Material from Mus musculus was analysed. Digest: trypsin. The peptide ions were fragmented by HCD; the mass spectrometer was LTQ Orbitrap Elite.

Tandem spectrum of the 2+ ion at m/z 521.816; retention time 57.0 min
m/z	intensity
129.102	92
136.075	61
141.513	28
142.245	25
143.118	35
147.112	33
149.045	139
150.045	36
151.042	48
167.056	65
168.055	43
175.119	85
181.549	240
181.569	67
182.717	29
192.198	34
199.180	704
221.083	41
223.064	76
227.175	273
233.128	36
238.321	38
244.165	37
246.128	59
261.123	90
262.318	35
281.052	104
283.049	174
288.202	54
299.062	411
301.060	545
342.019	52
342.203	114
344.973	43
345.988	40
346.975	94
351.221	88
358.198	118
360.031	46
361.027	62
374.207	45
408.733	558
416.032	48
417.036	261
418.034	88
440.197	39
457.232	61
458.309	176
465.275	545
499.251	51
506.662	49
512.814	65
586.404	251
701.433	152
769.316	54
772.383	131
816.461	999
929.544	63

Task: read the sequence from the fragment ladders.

The precursor ion at m/z 521.816 carries charge 2+, so its neutral mass is 1041.617 Da.

y ladder from the C-terminus, baseline water + proton = 19.018:
y1 175.119: +156.101 = R
y2 288.202: +113.083 = L/I
y4 458.309: +170.107 = a gap consistent with A + V, or G + L/I
y5 586.404: +128.095 = K
y6 701.433: +115.029 = D
y7 816.461: +115.028 = D
y8 929.544: +113.083 = L/I
Subtract the last y ion from the whole peptide (MH+): 113.08 = L/I

Beginning at a proton (1.007), read the b ions from the N-terminus:
b2 227.175: +226.168 = maybe L/I + L/I
b3 342.203: +115.028 = D
b4 457.232: +115.029 = D

The steps fix LLDDK[170.107]LR, where a mass stands for residues that they leave open. Mass does not tell L from I, so L stands for either.

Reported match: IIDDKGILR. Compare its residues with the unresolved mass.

170.107 = GI (calculated 170.106)
Whole peptide: calculated 1041.618 Da, measured 1041.617.

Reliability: confident
Explained peaks: 816.461 y7; 199.180 a2; 408.733 y7++; 465.275 y8++; 227.175 b2; 586.404 y5; 458.309 y4; 701.433 y6; 342.203 b3; 351.221 y6++; 175.119 y1; 512.814 p-H2O++; 929.544 y8; 457.232 b4; 288.202 y2